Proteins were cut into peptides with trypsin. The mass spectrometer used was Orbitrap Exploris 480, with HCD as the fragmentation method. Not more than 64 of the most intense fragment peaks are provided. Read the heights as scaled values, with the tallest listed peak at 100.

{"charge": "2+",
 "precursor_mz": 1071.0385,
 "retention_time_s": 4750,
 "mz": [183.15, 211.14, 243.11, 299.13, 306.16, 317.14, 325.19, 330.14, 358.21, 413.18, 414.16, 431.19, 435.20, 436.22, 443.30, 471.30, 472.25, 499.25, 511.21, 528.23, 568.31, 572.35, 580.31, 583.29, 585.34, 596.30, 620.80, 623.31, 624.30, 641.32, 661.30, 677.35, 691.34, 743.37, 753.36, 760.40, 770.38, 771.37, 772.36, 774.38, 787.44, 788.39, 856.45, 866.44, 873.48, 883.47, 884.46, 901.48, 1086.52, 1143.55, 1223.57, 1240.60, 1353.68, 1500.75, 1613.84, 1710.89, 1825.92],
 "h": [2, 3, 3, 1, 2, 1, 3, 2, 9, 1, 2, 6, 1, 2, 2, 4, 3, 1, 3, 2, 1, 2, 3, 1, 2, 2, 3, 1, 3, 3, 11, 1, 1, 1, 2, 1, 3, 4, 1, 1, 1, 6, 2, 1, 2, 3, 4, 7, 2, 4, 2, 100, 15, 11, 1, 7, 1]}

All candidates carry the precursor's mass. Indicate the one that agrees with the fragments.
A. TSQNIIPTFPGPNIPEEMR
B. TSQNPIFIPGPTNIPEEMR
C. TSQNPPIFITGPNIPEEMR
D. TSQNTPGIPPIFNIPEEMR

Candidate B, TSQNPIFIPGPTNIPEEMR. Matches among the b and y ions: 7 for A, 18 for B, 10 for C and 8 for D.

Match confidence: very strong
Peak labels: int. PI-28 (183.15) | int. PI (211.14) | int. QN (243.11) | b(3)-18 (299.13) | y(2) (306.16) | b(3) (317.14) | int. NPI (325.19) | int. SQN (330.14) | int. PIF (358.21) | b(4)-18 (413.18) | b(4)-17 (414.16) | b(4) (431.19) | y(3) (435.20) | int. PIFI (471.30) | b(5)-17 (511.21) | int. PGPTNI (580.31) | y(11)^2+ (620.80) | b(6)-18 (623.31) | b(6)-17 (624.30) | b(6) (641.32) | y(5) (661.30) | y(12)^2+ (677.35) | a(7) (760.40) | b(7)-18 (770.38) | b(7)-17 (771.37) | y(6) (774.38) | b(7) (788.39) | a(8) (873.48) | b(8)-18 (883.47) | b(8)-17 (884.46) | b(8) (901.48) | y(9) (1086.52) | y(10) (1143.55) | y(11)-17 (1223.57) | y(11) (1240.60) | y(12) (1353.68) | y(13) (1500.75) | y(14) (1613.84) | y(15) (1710.89)